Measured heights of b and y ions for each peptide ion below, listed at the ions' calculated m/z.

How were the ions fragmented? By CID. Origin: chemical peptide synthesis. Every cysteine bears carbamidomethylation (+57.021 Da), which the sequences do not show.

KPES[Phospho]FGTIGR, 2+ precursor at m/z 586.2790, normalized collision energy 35
175.119 = 20 (y1)
226.155 = 760 (b2)
232.140 = 190 (y2)
345.224 = 140 (y3)
355.198 = 170 (b3)
446.272 = 120 (y4)
470.712 = 20 (b8(2+))
473.705 = 730 (y8(2+))
499.223 = 10 (b9(2+))
503.294 = 440 (y5)
522.196 = 420 (b4)
650.362 = 500 (y6)
669.264 = 60 (b5)
726.286 = 40 (b6)
817.360 = 1000 (y7)
827.333 = 40 (b7)
940.418 = 90 (b8)
946.403 = 490 (y8)
997.439 = 40 (b9)
1043.456 = 150 (y9)

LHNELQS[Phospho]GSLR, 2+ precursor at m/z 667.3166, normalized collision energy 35
251.150 = 1000 (b2)
288.203 = 100 (y2)
304.164 = 30 (b5(2+))
365.193 = 200 (b3)
375.235 = 70 (y3)
432.257 = 480 (y4)
485.224 = 20 (y8(2+))
494.236 = 230 (b4)
580.261 = 20 (b10(2+))
599.255 = 240 (y5)
607.320 = 380 (b5)
610.775 = 560 (y10(2+))
727.313 = 50 (y6)
735.378 = 270 (b6)
840.398 = 260 (y7)
969.440 = 90 (y8)
1046.430 = 40 (b9)
1083.483 = 980 (y9)
1159.514 = 80 (b10)

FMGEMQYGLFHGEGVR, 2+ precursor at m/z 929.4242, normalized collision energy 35
279.116 = 20 (b2)
331.209 = 130 (y3)
336.138 = 20 (b3)
460.251 = 60 (y4)
465.180 = 60 (b4)
517.273 = 460 (y5)
567.788 = 20 (y10(2+))
596.221 = 30 (b5)
631.817 = 20 (y11(2+))
654.332 = 570 (y6)
697.338 = 230 (y12(2+))
699.802 = 10 (b12(2+))
724.279 = 70 (b6)
761.859 = 60 (y13(2+))
790.370 = 530 (y14(2+))
792.834 = 40 (b14(2+))
801.400 = 680 (y7)
842.368 = 30 (b15(2+))
855.890 = 220 (y15(2+))
887.343 = 140 (b7)
914.484 = 170 (y8)
944.364 = 20 (b8)
971.506 = 1000 (y9)
1057.448 = 120 (b9)
1134.569 = 810 (y10)
1204.517 = 130 (b10)
1262.628 = 400 (y11)
1341.575 = 470 (b11)
1393.668 = 210 (y12)
1398.597 = 70 (b12)
1522.711 = 10 (y13)
1527.640 = 160 (b13)
1579.732 = 100 (y14)
1584.661 = 20 (b14)
1683.729 = 140 (b15)

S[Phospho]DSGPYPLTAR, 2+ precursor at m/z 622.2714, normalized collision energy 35
246.156 = 110 (y2)
279.174 = 20 (y5(2+))
283.033 = 110 (b2)
347.204 = 250 (y3)
360.706 = 30 (y6(2+))
370.065 = 90 (b3)
409.232 = 220 (y7(2+))
427.086 = 70 (b4)
437.743 = 80 (y8(2+))
460.288 = 90 (y4)
481.259 = 140 (y9(2+))
524.139 = 100 (b5)
538.772 = 60 (y10(2+))
557.341 = 1000 (y5)
687.202 = 170 (b6)
720.404 = 60 (y6)
784.255 = 30 (b7)
817.457 = 390 (y7)
874.478 = 300 (y8)
897.339 = 90 (b8)
961.510 = 50 (y9)
998.387 = 50 (b9)
1069.424 = 50 (b10)

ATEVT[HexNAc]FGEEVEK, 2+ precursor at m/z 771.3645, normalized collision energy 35
276.155 = 90 (y2)
302.135 = 120 (b3)
345.669 = 20 (y6(2+))
375.224 = 270 (y3)
401.203 = 360 (b4)
419.203 = 20 (y7(2+))
504.266 = 240 (y4)
571.267 = 20 (y8(2+))
620.801 = 20 (y9(2+))
633.309 = 290 (y5)
685.322 = 50 (y10(2+))
690.330 = 1000 (y6)
705.330 = 150 (b5)
735.846 = 140 (y11(2+))
837.399 = 520 (y7)
852.399 = 40 (b6)
909.420 = 120 (b7)
1038.463 = 160 (b8)
1141.526 = 40 (y8)
1167.505 = 260 (b9)
1240.594 = 20 (y9)
1266.574 = 80 (b10)
1369.637 = 10 (y10)
1395.616 = 50 (b11)

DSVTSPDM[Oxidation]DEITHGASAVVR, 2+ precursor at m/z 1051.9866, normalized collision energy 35
373.256 = 56 (y3)
444.293 = 28 (y4)
531.325 = 83 (y5)
602.362 = 83 (y6)
659.383 = 444 (y7)
701.343 = 139 (y13(2+))
702.294 = 56 (b7)
758.857 = 28 (y14(2+))
796.442 = 333 (y8)
807.383 = 861 (y15(2+))
849.329 = 28 (b8)
850.899 = 556 (y16(2+))
897.490 = 556 (y9)
901.423 = 500 (y17(2+))
950.957 = 111 (y18(2+))
964.356 = 83 (b9)
994.473 = 1000 (y19(2+))
1010.574 = 306 (y10)
1139.617 = 278 (y11)
1206.483 = 28 (b11)
1254.644 = 111 (y12)
1401.679 = 139 (y13)
1444.590 = 111 (b13)
1516.706 = 28 (y14)
1572.648 = 56 (b15)
1613.759 = 222 (y15)
1700.791 = 28 (y16)
1829.786 = 28 (b18)
1928.854 = 56 (b19)

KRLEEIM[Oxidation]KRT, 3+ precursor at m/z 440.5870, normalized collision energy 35
276.167 = 200 (y2)
332.694 = 1000 (y5(2+))
385.232 = 800 (b6(2+))
397.215 = 400 (y6(2+))
398.287 = 200 (b3)
404.262 = 400 (y3)
527.330 = 300 (b4)
551.297 = 400 (y4)
656.373 = 400 (b5)

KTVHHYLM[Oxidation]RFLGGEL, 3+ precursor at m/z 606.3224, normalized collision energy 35
302.172 = 10 (b5(2+))
375.187 = 90 (y4)
383.703 = 40 (b6(2+))
440.245 = 70 (b7(2+))
466.277 = 40 (b4)
469.742 = 10 (y8(2+))
488.271 = 10 (y5)
513.763 = 40 (b8(2+))
526.284 = 70 (y9(2+))
591.814 = 50 (b9(2+))
635.340 = 20 (y6)
665.348 = 30 (b10(2+))
676.345 = 120 (y11(2+))
721.890 = 200 (b11(2+))
744.874 = 70 (y12(2+))
750.401 = 90 (b12(2+))
766.399 = 10 (b6)
778.911 = 80 (b13(2+))
791.441 = 20 (y7)
794.409 = 110 (y13(2+))
843.433 = 1000 (b14(2+))
844.932 = 420 (y14(2+))
938.476 = 40 (y8)
1051.560 = 40 (y9)
1214.624 = 20 (y10)

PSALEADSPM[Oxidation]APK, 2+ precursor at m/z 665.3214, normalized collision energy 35
244.166 = 130 (y2)
256.129 = 200 (b3)
315.203 = 50 (y3)
369.213 = 190 (b4)
462.238 = 30 (y4)
481.218 = 30 (y9(2+))
498.256 = 350 (b5)
537.760 = 20 (y10(2+))
559.291 = 320 (y5)
569.293 = 250 (b6)
573.279 = 20 (y11(2+))
616.795 = 20 (y12(2+))
646.323 = 720 (y6)
684.320 = 420 (b7)
761.350 = 620 (y7)
771.352 = 120 (b8)
832.387 = 1000 (y8)
961.430 = 940 (y9)
1015.440 = 50 (b10)
1074.514 = 270 (y10)
1086.477 = 250 (b11)
1145.551 = 210 (y11)
1232.583 = 80 (y12)

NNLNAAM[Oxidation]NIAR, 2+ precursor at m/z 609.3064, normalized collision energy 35
175.119 = 50 (y1)
229.093 = 310 (b2)
246.156 = 230 (y2)
342.177 = 520 (b3)
359.240 = 60 (y3)
438.721 = 70 (y8(2+))
456.220 = 160 (b4)
473.283 = 180 (y4)
495.263 = 180 (y9(2+))
527.257 = 290 (b5)
552.285 = 130 (y10(2+))
598.294 = 80 (b6)
620.318 = 220 (y5)
691.356 = 530 (y6)
745.330 = 60 (b7)
762.393 = 390 (y7)
859.373 = 60 (b8)
876.436 = 1000 (y8)
972.457 = 180 (b9)
989.520 = 260 (y9)
1043.494 = 120 (b10)

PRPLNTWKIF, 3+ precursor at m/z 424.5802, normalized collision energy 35
166.086 = 722 (y1)
232.653 = 111 (b4(2+))
254.161 = 389 (b2)
279.170 = 194 (y2)
289.674 = 833 (b5(2+))
297.176 = 111 (y4(2+))
340.198 = 611 (b6(2+))
347.700 = 389 (y5(2+))
351.214 = 56 (b3)
404.721 = 167 (y6(2+))
407.265 = 528 (y3)
433.238 = 83 (b7(2+))
464.298 = 389 (b4)
497.285 = 306 (b8(2+))
509.790 = 194 (y8(2+))
553.827 = 1000 (b9(2+))
578.341 = 611 (b5)
587.840 = 56 (y9(2+))
593.345 = 722 (y4)
679.389 = 83 (b6)
694.392 = 500 (y5)
808.435 = 56 (y6)
865.468 = 83 (b7)